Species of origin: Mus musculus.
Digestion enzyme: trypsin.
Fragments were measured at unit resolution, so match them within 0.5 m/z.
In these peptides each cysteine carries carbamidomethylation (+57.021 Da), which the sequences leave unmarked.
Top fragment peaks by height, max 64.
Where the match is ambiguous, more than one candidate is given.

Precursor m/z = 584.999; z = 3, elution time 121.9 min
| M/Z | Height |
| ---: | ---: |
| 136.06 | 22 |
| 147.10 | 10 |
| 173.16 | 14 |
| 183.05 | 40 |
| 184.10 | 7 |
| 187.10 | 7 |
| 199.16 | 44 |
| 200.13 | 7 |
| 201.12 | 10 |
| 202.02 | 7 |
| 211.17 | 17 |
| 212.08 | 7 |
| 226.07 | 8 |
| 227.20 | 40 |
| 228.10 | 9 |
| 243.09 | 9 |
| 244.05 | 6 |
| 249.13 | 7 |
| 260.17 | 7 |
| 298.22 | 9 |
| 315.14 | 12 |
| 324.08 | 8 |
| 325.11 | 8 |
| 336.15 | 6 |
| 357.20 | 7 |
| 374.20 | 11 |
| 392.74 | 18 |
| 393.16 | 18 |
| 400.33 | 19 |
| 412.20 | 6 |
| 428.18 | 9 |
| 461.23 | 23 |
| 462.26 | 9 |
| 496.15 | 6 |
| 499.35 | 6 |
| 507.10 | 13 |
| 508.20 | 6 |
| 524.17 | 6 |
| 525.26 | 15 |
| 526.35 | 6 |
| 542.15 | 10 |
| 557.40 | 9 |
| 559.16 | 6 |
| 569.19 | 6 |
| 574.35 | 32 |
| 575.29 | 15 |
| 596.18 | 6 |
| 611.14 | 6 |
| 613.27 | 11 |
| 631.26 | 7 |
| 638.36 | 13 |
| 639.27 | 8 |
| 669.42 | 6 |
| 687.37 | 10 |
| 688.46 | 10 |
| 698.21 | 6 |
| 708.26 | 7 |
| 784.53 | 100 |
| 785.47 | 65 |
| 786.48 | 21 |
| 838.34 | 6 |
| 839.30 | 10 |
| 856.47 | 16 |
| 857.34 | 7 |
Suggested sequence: ILASGDNQGIPILSNIK [99%]
PTMs: none
Chemical formula: C77H133N21O25
Bonds covered: 12 of 16
Source protein: Phosphatidylcholine-sterol acyltransferase (Lcat, P16301)
Species: Mus musculus
Observed mass: 1751.975 Da
Fragment assignments: y1 (147.10), a2 (199.16), b2 (227.20), y2 (260.17), b3 (298.22), y3 (374.20), y7^2+ (392.74), b8^2+ (400.33), y4 (461.23), y4 isotope (462.26), y10^2+ (542.15), b6 or y5-17 (557.40), y5 (574.35), y5 isotope (575.29), y6-18 (669.42), y6 (687.37), y7 (784.53), y7 isotope (785.47), b9 (856.47), b9 isotope (857.34)